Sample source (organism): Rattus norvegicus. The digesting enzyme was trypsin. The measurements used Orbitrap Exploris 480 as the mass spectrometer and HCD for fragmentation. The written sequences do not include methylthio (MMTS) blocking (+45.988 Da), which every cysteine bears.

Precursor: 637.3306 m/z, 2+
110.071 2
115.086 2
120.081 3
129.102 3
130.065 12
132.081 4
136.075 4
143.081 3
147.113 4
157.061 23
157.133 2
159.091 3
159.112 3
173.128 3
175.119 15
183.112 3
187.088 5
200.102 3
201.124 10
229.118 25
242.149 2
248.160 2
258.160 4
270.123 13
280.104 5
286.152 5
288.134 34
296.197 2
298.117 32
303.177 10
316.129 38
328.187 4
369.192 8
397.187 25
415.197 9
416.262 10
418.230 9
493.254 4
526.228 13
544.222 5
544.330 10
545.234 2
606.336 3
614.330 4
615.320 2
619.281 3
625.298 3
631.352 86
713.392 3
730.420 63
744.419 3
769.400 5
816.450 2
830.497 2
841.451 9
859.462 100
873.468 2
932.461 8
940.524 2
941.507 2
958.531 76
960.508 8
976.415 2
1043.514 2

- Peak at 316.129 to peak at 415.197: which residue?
  The residue mass of valine (V) is 99.068, which matches the gap of 99.068.

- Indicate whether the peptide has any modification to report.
  The answer is no.

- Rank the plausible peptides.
  EWVEVSQLQR
Probability correct: 99%

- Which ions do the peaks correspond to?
  159.09 is imm(W) | 175.12 is y1 | 201.12 is int VE-28 | 229.12 is int VE | 242.15 is int QL | 286.15 is y2-17 | 288.13 is a2 | 298.12 is b2-18 | 303.18 is y2 | 316.13 is b2 | 328.19 is int VEV | 397.19 is b3-18 | 415.20 is b3 | 416.26 is y3 | 526.23 is b4-18 | 614.33 is y5-17 | 625.30 is b5-18 | 631.35 is y5 | 713.39 is y6-17 | 730.42 is y6 | 841.45 is y7-18 | 859.46 is y7 | 940.52 is y8-18 | 941.51 is y8-17 | 958.53 is y8

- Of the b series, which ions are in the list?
  b2 and b3.

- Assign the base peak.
  The peak at m/z 859.462 comes from y7, that is, the last 7 residues (EVSQLQR), charge 1+.